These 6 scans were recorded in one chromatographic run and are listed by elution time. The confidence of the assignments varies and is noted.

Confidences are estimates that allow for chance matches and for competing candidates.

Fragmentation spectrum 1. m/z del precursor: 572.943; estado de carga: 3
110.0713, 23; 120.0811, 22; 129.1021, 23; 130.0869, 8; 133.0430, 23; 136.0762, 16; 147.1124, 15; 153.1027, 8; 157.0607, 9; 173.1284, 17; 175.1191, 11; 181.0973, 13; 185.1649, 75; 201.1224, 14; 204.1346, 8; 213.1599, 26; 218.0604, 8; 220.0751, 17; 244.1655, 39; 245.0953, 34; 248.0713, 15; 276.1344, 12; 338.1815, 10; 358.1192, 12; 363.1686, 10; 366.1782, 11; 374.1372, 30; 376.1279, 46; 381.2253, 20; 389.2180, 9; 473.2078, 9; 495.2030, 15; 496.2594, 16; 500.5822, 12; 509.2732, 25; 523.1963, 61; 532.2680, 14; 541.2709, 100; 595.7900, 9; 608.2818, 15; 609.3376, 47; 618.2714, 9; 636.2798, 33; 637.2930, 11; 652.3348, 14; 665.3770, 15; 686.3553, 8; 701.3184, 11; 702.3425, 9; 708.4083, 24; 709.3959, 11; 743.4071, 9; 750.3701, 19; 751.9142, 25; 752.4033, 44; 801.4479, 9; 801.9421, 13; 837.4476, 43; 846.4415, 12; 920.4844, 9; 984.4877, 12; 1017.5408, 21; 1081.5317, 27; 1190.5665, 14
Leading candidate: C(+57.02)SQFIPM(+15.99)EVIDHPK (very strong, 99%)
Peaks accounted for: [(147.1124, "y1"), (244.1655, "y2"), (381.2253, "y3"), (496.2594, "y4"), (609.3376, "y5"), (708.4083, "y6"), (837.4476, "y7"), (984.4877, "y8"), (1081.5317, "y9"), (541.2709, "y9 2+"), (248.0713, "b2"), (376.1279, "b3"), (523.1963, "b4"), (636.2798, "b5"), (129.1021, "y1-H2O"), (130.0869, "y1-NH3"), (920.4844, "y8-CH4SO"), (1017.5408, "y9-CH4SO"), (509.2732, "y9-CH4SO 2+"), (532.2680, "y9-H2O 2+"), (358.1192, "b3-H2O"), (618.2714, "b5-H2O"), (133.0430, "a1"), (220.0751, "a2"), (495.2030, "a4"), (185.1649, "VI-CO internal"), (213.1599, "VI internal"), (245.0953, "PM(+15.99) internal"), (276.1344, "QF internal"), (363.1686, "SQF internal"), (366.1782, "IDH internal"), (374.1372, "PM(+15.99)E internal"), (389.2180, "QFI internal"), (473.2078, "PM(+15.99)EV internal"), (701.3184, "PM(+15.99)EVID internal"), (110.0713, "imm. H"), (120.0811, "imm. F")]

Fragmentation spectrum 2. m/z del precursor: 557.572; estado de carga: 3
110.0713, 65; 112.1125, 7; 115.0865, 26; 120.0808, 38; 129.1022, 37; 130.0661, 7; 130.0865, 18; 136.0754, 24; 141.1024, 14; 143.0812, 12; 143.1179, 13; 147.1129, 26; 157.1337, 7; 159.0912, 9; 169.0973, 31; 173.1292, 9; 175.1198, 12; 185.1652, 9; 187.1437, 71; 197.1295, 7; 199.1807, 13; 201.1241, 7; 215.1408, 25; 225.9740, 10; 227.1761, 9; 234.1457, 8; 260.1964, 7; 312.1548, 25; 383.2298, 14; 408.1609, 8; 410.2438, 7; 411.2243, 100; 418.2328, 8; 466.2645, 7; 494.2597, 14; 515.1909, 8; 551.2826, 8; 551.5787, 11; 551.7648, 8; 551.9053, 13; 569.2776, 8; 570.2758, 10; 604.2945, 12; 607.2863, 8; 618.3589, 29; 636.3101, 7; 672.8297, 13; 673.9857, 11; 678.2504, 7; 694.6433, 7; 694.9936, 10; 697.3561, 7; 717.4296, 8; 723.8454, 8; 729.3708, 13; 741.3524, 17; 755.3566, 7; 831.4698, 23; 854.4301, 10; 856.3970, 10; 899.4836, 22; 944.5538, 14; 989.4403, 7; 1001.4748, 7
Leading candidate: HN(+0.98)FDYHTWGMFSK (strong, 85%)
Peaks accounted for: [(147.1129, "y1"), (234.1457, "y2"), (569.2776, "y5"), (755.3566, "y6"), (856.3970, "y7"), (515.1909, "b4"), (678.2504, "b5"), (408.1609, "b6 2+"), (129.1022, "y1-H2O"), (130.0865, "y1-NH3"), (551.9053, "p-NH3 3+"), (110.0713, "imm. H"), (120.0808, "imm. F"), (136.0754, "imm. Y"), (159.0912, "imm. W")]

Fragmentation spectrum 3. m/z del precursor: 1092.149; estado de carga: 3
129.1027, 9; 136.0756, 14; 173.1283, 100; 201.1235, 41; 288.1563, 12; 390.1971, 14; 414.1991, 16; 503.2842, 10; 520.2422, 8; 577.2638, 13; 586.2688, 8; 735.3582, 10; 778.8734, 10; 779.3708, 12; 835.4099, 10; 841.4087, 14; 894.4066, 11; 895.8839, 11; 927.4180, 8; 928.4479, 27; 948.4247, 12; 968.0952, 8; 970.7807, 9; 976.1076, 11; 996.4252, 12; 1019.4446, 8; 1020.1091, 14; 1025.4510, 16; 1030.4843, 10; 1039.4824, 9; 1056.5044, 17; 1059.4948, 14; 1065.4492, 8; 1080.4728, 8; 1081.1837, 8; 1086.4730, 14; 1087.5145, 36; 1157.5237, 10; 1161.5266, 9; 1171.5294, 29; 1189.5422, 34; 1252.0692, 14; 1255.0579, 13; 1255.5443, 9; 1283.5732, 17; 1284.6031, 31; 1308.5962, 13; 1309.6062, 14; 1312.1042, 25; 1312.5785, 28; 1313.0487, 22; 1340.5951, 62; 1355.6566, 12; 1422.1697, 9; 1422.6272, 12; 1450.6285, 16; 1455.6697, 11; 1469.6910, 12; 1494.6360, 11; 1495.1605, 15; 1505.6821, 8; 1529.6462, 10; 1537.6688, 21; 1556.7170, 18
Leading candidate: TVSSGYGGGMGM(+15.99)GGGGFELSNALDQSSGH(+57.02)LNEK (moderate, 65%) / TVSSGYGGGM(+15.99)GMGGGGFELSNALDQSSGH(+57.02)LNEK (very weak, 5%)
Peaks accounted for, assuming the first: [(390.1971, "y3"), (503.2842, "y4"), (841.4087, "y7"), (928.4479, "y8"), (1056.5044, "y9"), (1171.5294, "y10"), (586.2688, "y10 2+"), (1284.6031, "y11"), (1355.6566, "y12"), (1469.6910, "y13"), (735.3582, "y13 2+"), (1556.7170, "y14"), (778.8734, "y14 2+"), (835.4099, "y15 2+"), (1030.4843, "y19 2+"), (1087.5145, "y21 2+"), (1189.5422, "y23 2+"), (1255.0579, "y24 2+"), (1283.5732, "y25 2+"), (1312.1042, "y26 2+"), (1340.5951, "y27 2+"), (1450.6285, "y29 2+"), (1537.6688, "y31 2+"), (1025.4510, "y31 3+"), (201.1235, "b2"), (288.1563, "b3"), (129.1027, "y1-H2O"), (1039.4824, "y9-NH3"), (520.2422, "y9-NH3 2+"), (1308.5962, "y27-CH4SO 2+"), (414.1991, "b5-H2O"), (577.2638, "b6-H2O"), (173.1283, "a2"), (1086.4730, "p-NH3 3+"), (136.0756, "imm. Y"), (779.3708, "y14 2+ iso1")]

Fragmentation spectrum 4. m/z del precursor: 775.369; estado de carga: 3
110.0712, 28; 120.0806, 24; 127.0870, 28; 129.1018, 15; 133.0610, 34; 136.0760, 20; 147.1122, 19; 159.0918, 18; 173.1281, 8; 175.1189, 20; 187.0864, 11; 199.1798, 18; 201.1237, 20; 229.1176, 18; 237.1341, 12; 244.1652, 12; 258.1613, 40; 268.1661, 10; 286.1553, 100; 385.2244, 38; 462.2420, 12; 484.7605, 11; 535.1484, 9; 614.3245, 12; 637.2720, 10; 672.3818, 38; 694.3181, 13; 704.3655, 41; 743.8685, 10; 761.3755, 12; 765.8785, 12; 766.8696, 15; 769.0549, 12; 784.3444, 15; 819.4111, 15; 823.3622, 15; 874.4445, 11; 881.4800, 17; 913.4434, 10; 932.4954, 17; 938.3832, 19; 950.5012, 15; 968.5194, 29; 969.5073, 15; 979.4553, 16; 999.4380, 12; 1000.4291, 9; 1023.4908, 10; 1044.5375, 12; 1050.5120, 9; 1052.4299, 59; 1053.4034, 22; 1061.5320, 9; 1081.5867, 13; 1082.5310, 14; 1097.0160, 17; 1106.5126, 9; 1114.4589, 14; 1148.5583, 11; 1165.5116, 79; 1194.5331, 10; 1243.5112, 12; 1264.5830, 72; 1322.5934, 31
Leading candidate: IDQTRPVASLEDSQFHYGFN (very strong, 99%)
Peaks accounted for: [(133.0610, "y1"), (637.2720, "y5"), (784.3444, "y6"), (999.4380, "y8"), (1114.4589, "y9"), (1243.5112, "y10"), (229.1176, "b2"), (614.3245, "b5"), (881.4800, "b8"), (968.5194, "b9"), (484.7605, "b9 2+"), (1081.5867, "b10"), (1097.0160, "y19-H2O 2+"), (950.5012, "b9-H2O"), (201.1237, "a2"), (268.1661, "PVA internal"), (110.0712, "imm. H"), (120.0806, "imm. F"), (136.0760, "imm. Y")]

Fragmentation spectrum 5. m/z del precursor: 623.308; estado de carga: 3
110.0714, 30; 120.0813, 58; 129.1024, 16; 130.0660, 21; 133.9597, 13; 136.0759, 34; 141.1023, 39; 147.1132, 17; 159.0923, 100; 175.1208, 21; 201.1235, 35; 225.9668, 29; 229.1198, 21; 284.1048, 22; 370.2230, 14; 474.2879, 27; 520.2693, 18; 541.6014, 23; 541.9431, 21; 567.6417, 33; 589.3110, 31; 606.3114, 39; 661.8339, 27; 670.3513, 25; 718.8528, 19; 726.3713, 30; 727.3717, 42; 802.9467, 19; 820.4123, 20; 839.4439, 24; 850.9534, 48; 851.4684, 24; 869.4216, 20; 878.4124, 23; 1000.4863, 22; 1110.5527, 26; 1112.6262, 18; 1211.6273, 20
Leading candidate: IDWNQTAEALHN(+0.98)WIR (very strong, 99%)
Peaks accounted for: [(175.1208, "y1"), (474.2879, "y3"), (589.3110, "y4"), (726.3713, "y5"), (839.4439, "y6"), (520.2693, "y8 2+"), (1110.5527, "y9"), (1211.6273, "y10"), (606.3114, "y10 2+"), (670.3513, "y11 2+"), (727.3717, "y12 2+"), (820.4123, "y13 2+"), (229.1198, "b2"), (661.8339, "y11-NH3 2+"), (718.8528, "y12-NH3 2+"), (869.4216, "y14-NH3 2+"), (201.1235, "a2"), (110.0714, "imm. H"), (159.0923, "imm. W")]

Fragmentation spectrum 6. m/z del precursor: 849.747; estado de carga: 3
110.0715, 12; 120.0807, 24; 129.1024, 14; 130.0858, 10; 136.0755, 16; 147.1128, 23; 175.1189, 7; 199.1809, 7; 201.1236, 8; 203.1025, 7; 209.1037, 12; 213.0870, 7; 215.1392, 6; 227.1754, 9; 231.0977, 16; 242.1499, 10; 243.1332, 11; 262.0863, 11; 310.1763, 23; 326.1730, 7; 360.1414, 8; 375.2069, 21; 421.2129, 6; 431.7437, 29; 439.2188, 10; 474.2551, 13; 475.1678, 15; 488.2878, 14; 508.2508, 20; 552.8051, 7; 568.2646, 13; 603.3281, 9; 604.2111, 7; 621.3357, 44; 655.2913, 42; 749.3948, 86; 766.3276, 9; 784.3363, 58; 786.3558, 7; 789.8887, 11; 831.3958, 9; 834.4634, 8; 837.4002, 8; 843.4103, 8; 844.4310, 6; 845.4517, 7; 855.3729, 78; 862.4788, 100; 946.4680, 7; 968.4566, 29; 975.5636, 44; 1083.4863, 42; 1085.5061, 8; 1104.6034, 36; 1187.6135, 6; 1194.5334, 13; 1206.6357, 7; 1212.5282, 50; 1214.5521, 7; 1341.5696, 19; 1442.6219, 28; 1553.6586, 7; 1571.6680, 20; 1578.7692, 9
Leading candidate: AHADLLQLLETEEDLAESEEYK as its M+1 isotope (very strong, 99%)
Peaks accounted for: [(147.1128, "y1"), (310.1763, "y2"), (439.2188, "y3"), (568.2646, "y4"), (655.2913, "y5"), (784.3363, "y6"), (855.3729, "y7"), (968.4566, "y8"), (1083.4863, "y9"), (1212.5282, "y10"), (1341.5696, "y11"), (1442.6219, "y12"), (1571.6680, "y13"), (209.1037, "b2"), (508.2508, "b5"), (621.3357, "b6"), (749.3948, "b7"), (862.4788, "b8"), (431.7437, "b8 2+"), (975.5636, "b9"), (488.2878, "b9 2+"), (1104.6034, "b10"), (552.8051, "b10 2+"), (603.3281, "b11 2+"), (1578.7692, "b14"), (789.8887, "b14 2+"), (946.4680, "b17 2+"), (129.1024, "y1-H2O"), (130.0858, "y1-NH3"), (421.2129, "y3-H2O"), (766.3276, "y6-H2O"), (1553.6586, "y13-H2O"), (845.4517, "b8-NH3"), (843.4103, "p-H2O 3+"), (199.1809, "LL-CO internal"), (203.1025, "ET-CO internal"), (213.0870, "ET-H2O internal"), (215.1392, "LE-CO internal"), (227.1754, "LL internal"), (231.0977, "ET internal"), (242.1499, "LQ internal"), (243.1332, "LE internal"), (360.1414, "ETE internal"), (475.1678, "TEED internal"), (110.0715, "imm. H"), (136.0755, "imm. Y")]

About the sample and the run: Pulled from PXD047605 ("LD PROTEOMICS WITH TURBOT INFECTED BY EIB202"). Species of origin: Scophthalmus maximus. Experimental condition: material: liver lipid droplets; time: 48 hours post-injection; treatment: PBS injection (control). Digestion: trypsin. Instrument: Q Exactive HF (fragmentation by HCD).